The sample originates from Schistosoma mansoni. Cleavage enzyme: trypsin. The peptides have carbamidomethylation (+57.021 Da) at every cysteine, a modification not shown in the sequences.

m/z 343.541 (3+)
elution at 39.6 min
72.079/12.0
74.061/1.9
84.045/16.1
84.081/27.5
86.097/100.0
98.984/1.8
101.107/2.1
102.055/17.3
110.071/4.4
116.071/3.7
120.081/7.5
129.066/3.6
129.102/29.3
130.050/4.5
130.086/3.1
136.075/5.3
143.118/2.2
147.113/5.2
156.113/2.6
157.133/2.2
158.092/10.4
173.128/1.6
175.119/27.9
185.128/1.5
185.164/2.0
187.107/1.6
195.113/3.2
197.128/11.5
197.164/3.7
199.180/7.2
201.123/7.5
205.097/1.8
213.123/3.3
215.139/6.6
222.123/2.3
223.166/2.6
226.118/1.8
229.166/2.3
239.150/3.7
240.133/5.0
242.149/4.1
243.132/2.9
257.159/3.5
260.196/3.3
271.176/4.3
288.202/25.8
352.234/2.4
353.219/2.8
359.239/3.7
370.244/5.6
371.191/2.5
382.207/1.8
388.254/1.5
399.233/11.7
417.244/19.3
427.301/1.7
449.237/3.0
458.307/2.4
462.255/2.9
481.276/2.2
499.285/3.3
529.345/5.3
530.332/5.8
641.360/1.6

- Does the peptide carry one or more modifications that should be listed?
  No, nothing to report.

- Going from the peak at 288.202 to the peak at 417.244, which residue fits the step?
  The gap comes to 129.042. The residue that fits is glutamate (E), residue mass 129.043.

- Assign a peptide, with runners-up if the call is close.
  KQLEIEIR
Assignment confidence: near certain, 99%

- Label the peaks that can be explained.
  84.045 → immonium E-H2O
84.081 → immonium K-NH3
86.097 → immonium L/I
101.107 → a1
102.055 → immonium E
120.081 → b2-H2O++
158.092 → y1-NH3
175.119 → y1
215.139 → internal LE-CO
229.166 → a2
239.150 → b2-H2O
240.133 → b2-NH3
242.149 → internal QL
243.132 → internal LE
257.159 → b2
271.176 → y2-NH3
288.202 → y2
352.234 → b3-H2O
353.219 → b3-NH3
370.244 → b3
371.191 → internal QLE
399.233 → y3-H2O
417.244 → y3
481.276 → b4-H2O
499.285 → b4
530.332 → y4
641.360 → y5-H2O

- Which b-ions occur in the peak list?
  b2, b3 and b4.

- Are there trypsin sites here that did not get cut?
  1, located after K1.

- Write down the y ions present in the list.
  y1, y2, y3 and y4.

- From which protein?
  Paramyosin (P06198), residues 701 to 708; number of other genes with the same peptide: 1.